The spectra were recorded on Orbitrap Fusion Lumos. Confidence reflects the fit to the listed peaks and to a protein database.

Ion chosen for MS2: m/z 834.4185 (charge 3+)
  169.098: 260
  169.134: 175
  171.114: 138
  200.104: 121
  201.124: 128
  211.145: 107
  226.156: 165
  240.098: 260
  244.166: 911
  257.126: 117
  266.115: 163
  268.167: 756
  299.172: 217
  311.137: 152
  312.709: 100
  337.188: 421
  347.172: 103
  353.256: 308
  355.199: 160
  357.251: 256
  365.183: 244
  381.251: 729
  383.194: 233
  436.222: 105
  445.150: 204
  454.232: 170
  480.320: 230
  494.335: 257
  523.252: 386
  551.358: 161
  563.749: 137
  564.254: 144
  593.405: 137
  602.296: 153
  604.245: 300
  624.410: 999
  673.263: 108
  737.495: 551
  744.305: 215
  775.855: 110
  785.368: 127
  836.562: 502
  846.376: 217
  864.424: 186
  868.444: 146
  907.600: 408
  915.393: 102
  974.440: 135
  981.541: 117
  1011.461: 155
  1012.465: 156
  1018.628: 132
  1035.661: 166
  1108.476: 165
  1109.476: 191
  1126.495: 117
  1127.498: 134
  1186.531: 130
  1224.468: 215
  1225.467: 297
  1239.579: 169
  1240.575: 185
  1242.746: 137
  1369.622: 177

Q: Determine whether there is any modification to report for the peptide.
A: Yes, report phosphorylation on S6 and oxidation on M10.

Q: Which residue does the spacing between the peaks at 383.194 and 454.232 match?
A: Spacing 71.038 -> alanine (A), residue mass 71.037.

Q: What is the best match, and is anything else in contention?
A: EGPVAS(+79.97)PPFM(+15.99)DLEQAVLPAVIPK
Probability: 99%

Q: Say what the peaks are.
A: y6 at 624.410; y2 at 244.166; internal PVA at 268.167; internal AVLP at 381.251; y7 at 737.495; y8 at 836.562; y9 at 907.600; b6-H3PO4 at 523.252; internal PPFM(+15.99)D at 604.245; b11 iso1 at 1225.467; internal PA at 169.098; y3 at 357.251; b4-H2O at 365.183; b4 at 383.194; internal QAV at 299.172; b11 at 1224.468; b9-H3PO4 at 864.424; b12-H3PO4 iso1 at 1240.575; b5 at 454.232; b12-H3PO4 at 1239.579; y10 at 1035.661; y2-H2O at 226.156; b3-H2O at 266.115; a4 at 355.199; b10-H3PO4 iso1 at 1012.465; b10-H3PO4 at 1011.461; internal VA at 171.114; b11-H3PO4 iso1 at 1127.498; y10-NH3 at 1018.628; internal QA at 200.104; b11-H3PO4 at 1126.495; internal LP at 211.145; b5-H2O at 436.222; y6 2+ at 312.709

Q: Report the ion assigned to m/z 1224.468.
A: The annotation at m/z 1224.468 is b11, which stands for the first 11 residues (EGPVASPPFMD), charge 1+.

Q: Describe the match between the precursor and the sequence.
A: The calculated value is m/z 834.4181, and the resulting error is +0.5 ppm.

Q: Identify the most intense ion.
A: m/z: 624.410 | Ion: y6 | Description: the last 6 residues (PAVIPK), charge 1+